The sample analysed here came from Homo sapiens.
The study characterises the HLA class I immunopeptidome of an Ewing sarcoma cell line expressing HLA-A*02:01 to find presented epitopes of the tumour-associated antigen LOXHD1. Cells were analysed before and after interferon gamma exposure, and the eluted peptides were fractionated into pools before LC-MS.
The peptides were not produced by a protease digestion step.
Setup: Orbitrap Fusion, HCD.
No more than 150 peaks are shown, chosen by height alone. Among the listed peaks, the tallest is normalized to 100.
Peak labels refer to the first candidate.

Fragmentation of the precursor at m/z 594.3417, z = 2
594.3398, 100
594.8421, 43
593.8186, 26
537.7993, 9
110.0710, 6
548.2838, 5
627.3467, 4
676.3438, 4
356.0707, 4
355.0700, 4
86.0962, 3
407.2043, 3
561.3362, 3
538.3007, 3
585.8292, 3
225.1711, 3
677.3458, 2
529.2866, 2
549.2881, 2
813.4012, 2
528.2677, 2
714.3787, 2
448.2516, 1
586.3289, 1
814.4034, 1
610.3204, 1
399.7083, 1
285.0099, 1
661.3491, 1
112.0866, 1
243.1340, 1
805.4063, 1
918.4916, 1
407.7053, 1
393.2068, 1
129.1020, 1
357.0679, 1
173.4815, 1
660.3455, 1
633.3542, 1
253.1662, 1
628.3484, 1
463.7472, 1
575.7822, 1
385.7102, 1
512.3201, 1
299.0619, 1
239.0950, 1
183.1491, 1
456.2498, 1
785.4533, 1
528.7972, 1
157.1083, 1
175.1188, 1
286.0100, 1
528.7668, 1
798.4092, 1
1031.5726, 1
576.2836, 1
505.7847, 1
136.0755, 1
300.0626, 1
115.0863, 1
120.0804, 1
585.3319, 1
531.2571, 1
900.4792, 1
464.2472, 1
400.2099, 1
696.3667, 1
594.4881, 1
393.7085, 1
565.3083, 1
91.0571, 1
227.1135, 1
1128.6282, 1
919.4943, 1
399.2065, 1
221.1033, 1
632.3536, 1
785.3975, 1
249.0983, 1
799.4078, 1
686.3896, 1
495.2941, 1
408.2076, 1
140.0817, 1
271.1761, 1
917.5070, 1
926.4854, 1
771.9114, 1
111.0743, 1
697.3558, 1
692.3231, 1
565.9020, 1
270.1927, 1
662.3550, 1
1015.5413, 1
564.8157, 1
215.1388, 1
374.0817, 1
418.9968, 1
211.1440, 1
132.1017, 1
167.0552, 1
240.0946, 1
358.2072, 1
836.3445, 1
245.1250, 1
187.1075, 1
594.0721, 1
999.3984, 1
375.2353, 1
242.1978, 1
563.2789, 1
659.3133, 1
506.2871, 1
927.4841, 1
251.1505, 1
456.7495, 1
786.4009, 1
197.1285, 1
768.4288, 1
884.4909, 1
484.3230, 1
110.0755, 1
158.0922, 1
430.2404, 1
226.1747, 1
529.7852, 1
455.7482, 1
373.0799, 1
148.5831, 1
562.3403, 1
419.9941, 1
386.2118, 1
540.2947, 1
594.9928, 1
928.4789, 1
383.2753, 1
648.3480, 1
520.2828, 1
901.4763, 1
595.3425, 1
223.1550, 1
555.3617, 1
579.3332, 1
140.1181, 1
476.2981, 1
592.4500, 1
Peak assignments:
* 86.10 = Imm-L/I
* 112.09 = Imm-R-NH3
* 132.10 = y1
* 242.20 = a2
* 253.17 = b2-NH3
* 270.19 = b2
* 271.18 = y2-NH3
* 358.21 = y3-NH3
* 375.24 = y3
* 383.28 = b3
* 430.24 = internal-SVSR
* 484.32 = a4
* 495.29 = b4-NH3
* 512.32 = b4
* 520.28 = b9-NH3 2+
* 528.80 = b9 2+
* 561.34 = y5
* 562.34 = y5 isotope
* 585.33 = precursor-H2O 2+
* 585.83 = precursor-NH3 2+
* 586.33 = precursor-NH3 2+ isotope
* 594.34 = precursor 2+
* 594.84 = precursor 2+ isotope
* 595.34 = precursor 2+ 2nd isotope
* 610.32 = b5-NH3
* 627.35 = b5
* 628.35 = b5 isotope
* 696.37 = b6-H2O
* 697.36 = b6-NH3
* 714.38 = b6
* 805.41 = y7
* 900.48 = b8
* 901.48 = b8 isotope
* 918.49 = y8
* 919.49 = y8 isotope
* 1031.57 = y9
Assignment: RLLEDSVSRL
Estimated probability: 99%
Lower-ranked matches: -
Mods: none | Mass error: +1.6 ppm | Backbone bonds with an ion: 9 of 9 | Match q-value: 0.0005 | Source protein: Paralemmin-1 (PALM, O75781) | Residues: 82-91 | Organism: Homo sapiens | Measured neutral mass: 1186.669 Da | Stretches of unproven order: none